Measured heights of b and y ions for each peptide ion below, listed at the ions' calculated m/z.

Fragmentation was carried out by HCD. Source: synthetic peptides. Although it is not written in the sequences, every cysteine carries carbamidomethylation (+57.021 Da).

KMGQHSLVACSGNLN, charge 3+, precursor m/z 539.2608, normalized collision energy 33
m/z = 133.061 | rel_int = 100 | label = y1+
m/z = 246.145 | rel_int = 16 | label = y2+
m/z = 260.143 | rel_int = 2 | label = b2+
m/z = 291.644 | rel_int = 2 | label = b5++
m/z = 335.160 | rel_int = 8 | label = b6++
m/z = 391.703 | rel_int = 12 | label = b7++
m/z = 441.237 | rel_int = 24 | label = b8++
m/z = 445.223 | rel_int = 2 | label = b4+
m/z = 476.755 | rel_int = 28 | label = b9++
m/z = 556.771 | rel_int = 19 | label = b10++
m/z = 582.282 | rel_int = 7 | label = b5+
m/z = 586.280 | rel_int = 2 | label = y11++
m/z = 600.287 | rel_int = 9 | label = b11++
m/z = 628.797 | rel_int = 9 | label = b12++
m/z = 669.314 | rel_int = 5 | label = b6+
m/z = 678.820 | rel_int = 1 | label = y13++
m/z = 685.819 | rel_int = 25 | label = b13++
m/z = 742.361 | rel_int = 5 | label = b14++
m/z = 782.398 | rel_int = 6 | label = b7+
m/z = 881.466 | rel_int = 13 | label = b8+
m/z = 952.503 | rel_int = 12 | label = b9+
m/z = 1112.534 | rel_int = 3 | label = b10+

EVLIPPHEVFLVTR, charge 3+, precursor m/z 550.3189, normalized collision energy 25
m/z = 229.118 | rel_int = 3 | label = b2+
m/z = 342.202 | rel_int = 3 | label = b3+
m/z = 500.782 | rel_int = 6 | label = y8++
m/z = 549.309 | rel_int = 4 | label = y9++
m/z = 597.835 | rel_int = 100 | label = y10++
m/z = 654.377 | rel_int = 4 | label = y11++
m/z = 710.919 | rel_int = 2 | label = y12++

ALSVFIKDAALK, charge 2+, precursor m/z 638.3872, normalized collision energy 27
m/z = 147.113 | rel_int = 26 | label = y1+
m/z = 185.128 | rel_int = 31 | label = b2+
m/z = 260.197 | rel_int = 13 | label = y2+
m/z = 272.160 | rel_int = 30 | label = b3+
m/z = 331.234 | rel_int = 4 | label = y3+
m/z = 371.229 | rel_int = 8 | label = b4+
m/z = 402.271 | rel_int = 22 | label = y4+
m/z = 453.276 | rel_int = 22 | label = y8++
m/z = 473.274 | rel_int = 2 | label = b9++
m/z = 502.811 | rel_int = 26 | label = y9++
m/z = 517.298 | rel_int = 13 | label = y5+
m/z = 518.297 | rel_int = 14 | label = b5+
m/z = 546.327 | rel_int = 100 | label = y10++
m/z = 602.869 | rel_int = 20 | label = y11++
m/z = 631.381 | rel_int = 6 | label = b6+
m/z = 645.393 | rel_int = 32 | label = y6+
m/z = 758.477 | rel_int = 32 | label = y7+
m/z = 759.476 | rel_int = 12 | label = b7+
m/z = 874.503 | rel_int = 10 | label = b8+
m/z = 905.545 | rel_int = 61 | label = y8+
m/z = 945.540 | rel_int = 7 | label = b9+
m/z = 1004.614 | rel_int = 12 | label = y9+
m/z = 1016.578 | rel_int = 12 | label = b10+
m/z = 1091.646 | rel_int = 34 | label = y10+
m/z = 1129.662 | rel_int = 7 | label = b11+